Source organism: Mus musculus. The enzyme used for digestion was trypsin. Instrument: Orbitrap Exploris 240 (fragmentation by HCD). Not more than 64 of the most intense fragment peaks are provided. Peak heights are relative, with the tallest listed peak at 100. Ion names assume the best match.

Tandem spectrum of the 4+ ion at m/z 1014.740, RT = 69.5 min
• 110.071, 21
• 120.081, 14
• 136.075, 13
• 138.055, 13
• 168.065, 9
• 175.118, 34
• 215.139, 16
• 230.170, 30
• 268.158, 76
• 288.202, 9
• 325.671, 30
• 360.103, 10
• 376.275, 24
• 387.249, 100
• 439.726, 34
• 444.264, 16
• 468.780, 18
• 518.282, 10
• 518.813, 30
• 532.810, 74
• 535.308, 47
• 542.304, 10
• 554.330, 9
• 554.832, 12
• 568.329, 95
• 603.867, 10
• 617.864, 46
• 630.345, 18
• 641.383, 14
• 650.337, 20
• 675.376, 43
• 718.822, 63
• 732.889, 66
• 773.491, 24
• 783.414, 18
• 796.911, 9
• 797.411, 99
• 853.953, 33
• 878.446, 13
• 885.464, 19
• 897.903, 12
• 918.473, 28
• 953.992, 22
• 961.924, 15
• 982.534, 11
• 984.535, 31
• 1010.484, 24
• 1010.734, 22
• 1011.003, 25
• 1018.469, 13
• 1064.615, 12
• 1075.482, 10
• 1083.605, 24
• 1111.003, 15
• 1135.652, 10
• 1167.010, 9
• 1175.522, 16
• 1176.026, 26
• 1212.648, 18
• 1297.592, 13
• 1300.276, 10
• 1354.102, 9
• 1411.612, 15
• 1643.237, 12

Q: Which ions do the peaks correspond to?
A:
  175.118 y1
  535.308 y4
  268.158 y4^2+
  650.337 y5
  325.671 y5^2+
  878.446 y7
  439.726 y7^2+
  718.822 y12^2+
  961.924 y16^2+
  1018.469 y17^2+
  1075.482 y18^2+
  1111.003 y19^2+
  1175.522 y20^2+
  1354.102 y23^2+
  1411.612 y24^2+
  773.491 b3
  387.249 b3^2+
  468.780 b4^2+
  1064.615 b5
  532.810 b5^2+
  1135.652 b6
  568.329 b6^2+
  617.864 b7^2+
  675.376 b8^2+
  732.889 b9^2+
  797.411 b10^2+
  853.953 b11^2+
  918.473 b12^2+
  953.992 b13^2+
  518.282 y4-NH3
  1167.010 y20-NH3^2+
  1010.484 precursor-NH3^4+
  360.103 internal-DDE
  120.081 imm F
  136.075 imm Y
  230.170 intact tag
  1010.734 precursor-NH3^4+ M+1
  1176.026 y20^2+ M+1

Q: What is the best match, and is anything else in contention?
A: (tmt)-K(tmt)ADYQAVDDEIEANIEEIDANEEDIDDGFRR [confident, 99%]